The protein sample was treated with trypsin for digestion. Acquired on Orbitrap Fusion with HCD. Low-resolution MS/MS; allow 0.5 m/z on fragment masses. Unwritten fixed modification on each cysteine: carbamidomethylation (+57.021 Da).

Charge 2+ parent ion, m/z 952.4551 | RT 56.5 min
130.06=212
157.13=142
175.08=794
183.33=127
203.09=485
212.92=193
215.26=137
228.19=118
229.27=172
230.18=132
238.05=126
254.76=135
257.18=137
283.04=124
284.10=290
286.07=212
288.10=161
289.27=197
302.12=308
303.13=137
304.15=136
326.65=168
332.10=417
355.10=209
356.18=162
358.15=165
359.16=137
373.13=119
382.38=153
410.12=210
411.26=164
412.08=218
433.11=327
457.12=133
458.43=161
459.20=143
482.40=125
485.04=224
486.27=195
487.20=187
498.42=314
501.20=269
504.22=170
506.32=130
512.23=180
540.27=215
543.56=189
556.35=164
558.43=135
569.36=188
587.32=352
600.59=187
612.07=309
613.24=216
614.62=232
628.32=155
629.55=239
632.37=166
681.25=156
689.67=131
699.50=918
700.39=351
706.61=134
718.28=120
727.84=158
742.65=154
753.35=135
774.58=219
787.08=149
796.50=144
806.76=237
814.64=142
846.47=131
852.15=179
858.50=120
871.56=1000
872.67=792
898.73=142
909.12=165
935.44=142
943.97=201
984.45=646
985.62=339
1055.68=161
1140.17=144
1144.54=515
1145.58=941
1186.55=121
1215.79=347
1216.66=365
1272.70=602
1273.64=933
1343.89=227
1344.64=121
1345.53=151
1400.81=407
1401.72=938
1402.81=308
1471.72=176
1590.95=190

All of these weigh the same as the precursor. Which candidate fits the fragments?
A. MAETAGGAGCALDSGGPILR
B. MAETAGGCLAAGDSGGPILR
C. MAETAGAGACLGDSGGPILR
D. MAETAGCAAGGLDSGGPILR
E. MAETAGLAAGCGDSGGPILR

Choose C, MAETAGAGACLGDSGGPILR.

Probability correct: 0.99
Ion assignments: 157.13 (y1-H2O+), 175.08 (y1+ or a2+), 203.09 (b2+), 288.10 (y2+), 332.10 (b3+), 433.11 (b4+), 498.42 (y4+), 504.22 (b5+), 632.37 (b7+), 699.50 (y7+), 700.39 (y7+ isotope), 787.08 (y17++), 796.50 (y8-H2O+), 814.64 (y8+), 871.56 (y9+), 984.45 (y10+), 985.62 (y10+ isotope), 1144.54 (y11+), 1215.79 (y12+), 1272.70 (y13+), 1400.81 (y15+), 1471.72 (y16+)